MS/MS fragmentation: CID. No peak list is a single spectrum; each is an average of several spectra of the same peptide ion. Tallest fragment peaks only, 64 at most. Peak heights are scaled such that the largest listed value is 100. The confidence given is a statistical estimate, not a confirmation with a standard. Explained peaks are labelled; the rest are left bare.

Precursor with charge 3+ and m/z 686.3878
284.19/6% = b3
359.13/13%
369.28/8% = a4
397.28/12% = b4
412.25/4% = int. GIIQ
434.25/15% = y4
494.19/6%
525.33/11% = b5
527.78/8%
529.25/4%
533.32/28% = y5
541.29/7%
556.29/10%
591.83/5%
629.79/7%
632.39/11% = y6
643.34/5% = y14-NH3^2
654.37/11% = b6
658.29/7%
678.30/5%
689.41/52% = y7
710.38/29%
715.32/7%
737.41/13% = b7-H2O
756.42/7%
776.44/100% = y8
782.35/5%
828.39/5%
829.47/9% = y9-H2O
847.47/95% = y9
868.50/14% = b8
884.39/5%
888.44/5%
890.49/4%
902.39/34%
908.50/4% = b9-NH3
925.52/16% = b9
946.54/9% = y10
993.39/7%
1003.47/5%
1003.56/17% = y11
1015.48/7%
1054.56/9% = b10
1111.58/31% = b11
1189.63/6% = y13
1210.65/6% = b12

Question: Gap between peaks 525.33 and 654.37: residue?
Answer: The match is glutamate (E): gap 129.04, residue mass 129.04.

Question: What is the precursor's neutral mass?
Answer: It comes to 2056.142 Da, via (m/z − 1.00728) × 3.

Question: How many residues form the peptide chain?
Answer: 21 residues.

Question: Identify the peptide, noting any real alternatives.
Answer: IGIIQETLGEGVASGVVSSIK
Assignment confidence: 0.99
Competing matches: none in contention